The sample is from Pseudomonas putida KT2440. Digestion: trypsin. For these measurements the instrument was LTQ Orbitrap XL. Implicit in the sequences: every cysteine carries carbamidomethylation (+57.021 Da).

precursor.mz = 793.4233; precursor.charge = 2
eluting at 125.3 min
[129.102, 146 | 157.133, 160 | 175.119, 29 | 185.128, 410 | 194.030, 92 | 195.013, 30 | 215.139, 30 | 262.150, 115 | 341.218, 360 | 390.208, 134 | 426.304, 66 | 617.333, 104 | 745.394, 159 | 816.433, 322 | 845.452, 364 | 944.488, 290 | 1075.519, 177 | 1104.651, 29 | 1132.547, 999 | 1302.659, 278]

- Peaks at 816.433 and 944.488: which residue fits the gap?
  The difference is 128.055, which corresponds to glutamine (Q), residue mass 128.059.

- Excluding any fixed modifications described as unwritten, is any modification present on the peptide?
  No, none to report.

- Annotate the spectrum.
  y1 +R 175.12; y2 +S 262.15; y3 +Q 390.21; y5 +NI 617.33; y6 +Q 745.39; y7 +A 816.43; y8 +Q 944.49; y9 +M 1075.52; y10 +G 1132.55; y12 +GI 1302.66; b2 +AL 185.13; b4 +VG 341.22; a2 157.13

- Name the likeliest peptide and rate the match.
  1. ALVGIGMQAQNIQSR (prob. 99%)

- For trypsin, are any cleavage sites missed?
  The peptide contains none.